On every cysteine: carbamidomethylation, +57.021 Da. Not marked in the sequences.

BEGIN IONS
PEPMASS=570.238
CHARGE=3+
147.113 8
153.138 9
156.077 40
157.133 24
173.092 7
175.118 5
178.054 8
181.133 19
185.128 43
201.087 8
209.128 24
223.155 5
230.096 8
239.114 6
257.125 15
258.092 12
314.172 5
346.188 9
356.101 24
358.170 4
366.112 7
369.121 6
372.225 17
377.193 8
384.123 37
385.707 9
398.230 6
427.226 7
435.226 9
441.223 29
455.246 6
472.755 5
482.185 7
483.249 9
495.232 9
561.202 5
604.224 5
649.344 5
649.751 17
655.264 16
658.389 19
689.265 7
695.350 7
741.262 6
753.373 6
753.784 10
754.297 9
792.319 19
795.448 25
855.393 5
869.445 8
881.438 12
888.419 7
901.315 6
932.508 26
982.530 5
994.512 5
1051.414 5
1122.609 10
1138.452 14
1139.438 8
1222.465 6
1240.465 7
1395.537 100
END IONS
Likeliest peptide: IAEPCSCVHCHTTH
Certainty: almost certain
Mods: only the fixed ones
Intensity explained: 45%
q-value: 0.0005
Source protein: DNA replication licensing factor MCM4 (Mcm4, P49717)
Protein positions: 321-334
Species: Mus musculus
Specificity: one end was not made by the enzyme
Order not shown by the fragments: I1-A2, C7-V8
Ion assignments:
m/z 156.077: y1+
m/z 157.133: a2+
m/z 173.092: AE-CO internal
m/z 185.128: b2+
m/z 201.087: AE internal
m/z 230.096: PC-CO internal
m/z 239.114: y2-H2O+
m/z 257.125: y2+
m/z 258.092: PC internal
m/z 314.172: b3+
m/z 358.170: y3+
m/z 495.232: y4+
m/z 604.224: PCSCV internal
m/z 649.751: y10++
m/z 655.264: y5+
m/z 689.265: y11-H2O++
m/z 753.784: y12-H2O++
m/z 792.319: y6+
m/z 1051.414: y8+
m/z 1138.452: y9+
m/z 1395.537: y11+

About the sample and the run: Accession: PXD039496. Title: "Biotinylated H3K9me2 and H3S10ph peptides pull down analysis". The sample under study is from Mus musculus. Conditions of this sample: strain: EGFP-SSC cell line; material: spermatogonial stem cell lysate; treatment: H3K9me2 peptide bait; time: 48 h differentiation co-culture; extract: biotin-streptavidin peptide pull-down, on-bead digest. Enzyme: trypsin. Mass spectrometer used: Orbitrap Fusion Lumos. Multiply charged fragments may be listed at their singly charged m/z, since the data were charge-deconvoluted.